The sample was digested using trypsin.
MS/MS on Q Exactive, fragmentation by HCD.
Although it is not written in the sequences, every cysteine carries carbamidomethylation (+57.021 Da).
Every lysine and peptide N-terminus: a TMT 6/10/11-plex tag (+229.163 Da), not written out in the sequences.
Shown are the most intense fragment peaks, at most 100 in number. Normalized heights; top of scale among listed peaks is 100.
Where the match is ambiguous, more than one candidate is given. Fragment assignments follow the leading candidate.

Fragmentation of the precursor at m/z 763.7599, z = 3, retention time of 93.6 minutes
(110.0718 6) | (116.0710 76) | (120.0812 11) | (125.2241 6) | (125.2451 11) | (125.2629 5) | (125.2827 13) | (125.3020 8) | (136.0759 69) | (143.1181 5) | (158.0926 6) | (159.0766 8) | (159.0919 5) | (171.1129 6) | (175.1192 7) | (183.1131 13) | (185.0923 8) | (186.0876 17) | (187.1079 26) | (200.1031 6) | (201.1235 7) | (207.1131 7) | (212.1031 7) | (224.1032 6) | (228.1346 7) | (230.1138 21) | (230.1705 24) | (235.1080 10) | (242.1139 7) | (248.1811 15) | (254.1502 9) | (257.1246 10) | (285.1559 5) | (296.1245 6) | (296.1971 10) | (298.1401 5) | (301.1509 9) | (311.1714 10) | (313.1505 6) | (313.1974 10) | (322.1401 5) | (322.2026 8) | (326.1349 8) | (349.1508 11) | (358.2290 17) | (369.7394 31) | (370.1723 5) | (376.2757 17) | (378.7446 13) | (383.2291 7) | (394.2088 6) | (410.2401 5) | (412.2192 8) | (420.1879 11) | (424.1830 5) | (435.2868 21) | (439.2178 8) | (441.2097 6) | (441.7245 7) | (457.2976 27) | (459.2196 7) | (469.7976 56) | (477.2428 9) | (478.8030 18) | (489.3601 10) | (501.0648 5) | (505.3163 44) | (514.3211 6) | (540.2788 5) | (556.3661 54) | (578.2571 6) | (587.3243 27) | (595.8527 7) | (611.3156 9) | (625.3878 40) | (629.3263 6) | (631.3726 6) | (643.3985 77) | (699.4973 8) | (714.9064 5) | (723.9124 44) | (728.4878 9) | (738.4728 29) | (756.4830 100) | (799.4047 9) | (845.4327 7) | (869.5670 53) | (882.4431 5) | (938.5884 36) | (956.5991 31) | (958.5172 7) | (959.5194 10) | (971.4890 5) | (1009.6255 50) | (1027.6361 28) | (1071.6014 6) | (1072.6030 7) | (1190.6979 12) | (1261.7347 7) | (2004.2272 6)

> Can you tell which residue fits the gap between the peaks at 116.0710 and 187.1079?
It works out to 71.0369, which fits alanine (A) (residue mass 71.0371).

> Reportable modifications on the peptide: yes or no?
No, nothing to report.

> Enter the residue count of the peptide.
Residues: 21.

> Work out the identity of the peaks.
  116.0710 y(1) +P
  187.1079 y(2) +A
  358.2290 b(1) +Q
  457.2976 b(2) +V
  556.3661 b(3) +V
  643.3985 b(4) +S
  756.4830 b(5) +L
  869.5670 b(6) +L
  956.5991 b(7) +S
  1027.6361 b(8) +A
  1190.6979 b(9) +Y
  1261.7347 b(10) +A
  298.1401 y(3)-NH3
  625.3878 b(4)-H2O
  738.4728 b(5)-H2O
  938.5884 b(7)-H2O
  1009.6255 b(8)-H2O
  728.4878 a(5)
  143.1181 AV-CO internal
  158.0926 AN-CO internal
  159.0766 SA internal
  171.1129 AV internal
  183.1131 SL-H2O internal
  186.0876 AN internal
  200.1031 QA internal
  201.1235 SL internal
  207.1131 AY-CO internal
  212.1031 TQ-H2O internal
  228.1346 AVG internal
  230.1138 TQ internal
  235.1080 AY internal
  257.1246 ANA internal
  285.1559 NAV internal
  301.1509 TQA internal
  322.1401 SAY internal
  349.1508 YAN internal
  420.1879 AYAN internal
  136.0759 Imm-Y
  230.1705 intact tag

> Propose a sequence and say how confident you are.
- QVVSLLSAYANAVGLGTTQAP	99%
Probable co-eluting peptide: ELDPDTAM[Oxidation]VLINYVFFR (3+, m/z 763.40): y(1) 175.1192, b(3) 587.3243, b(5) 799.4047, y(6) 845.4327, y(7) 958.5172, b(7) 971.4890, y(8) 1071.6014